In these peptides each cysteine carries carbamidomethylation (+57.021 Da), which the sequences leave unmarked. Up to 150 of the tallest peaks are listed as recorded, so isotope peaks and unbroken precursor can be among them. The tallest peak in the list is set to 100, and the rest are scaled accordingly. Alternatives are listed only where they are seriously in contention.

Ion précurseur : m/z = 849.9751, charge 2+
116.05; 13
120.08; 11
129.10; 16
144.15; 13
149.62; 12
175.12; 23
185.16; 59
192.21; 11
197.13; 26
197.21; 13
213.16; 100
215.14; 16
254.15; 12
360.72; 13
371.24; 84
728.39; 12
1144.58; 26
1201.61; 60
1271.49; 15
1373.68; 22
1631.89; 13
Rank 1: VLITAGPTFEAIDPVR, fairly high
PTMs: none; Molecular formula: C78H127N19O23; Calculated mass: 1697.9352 Da; Backbone bonds with an ion: 6 of 15; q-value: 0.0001
Matched peaks: 120.08 imm F, 175.12 y1, 185.16 a2, 197.13 internal-PV, 213.16 b2, 215.14 internal-IT, 371.24 y3, 1144.58 y10, 1201.61 y11, 1373.68 y13

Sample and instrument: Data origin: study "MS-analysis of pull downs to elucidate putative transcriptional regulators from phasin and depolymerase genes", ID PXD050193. The sample material stems from Cupriavidus necator H16. Conditions of this sample: strain: Re2058/pCB113 (derived from H16); material: promoter pull-down eluate from crude protein extract; medium: mineral salts medium with canola oil and urea; treatment: promoter DNA pull-down. Proteolysis: trypsin. Spectrometer: Q Exactive HF. The peak lists were processed by MaxQuant, which moves fragments of known charge to their 1+ m/z.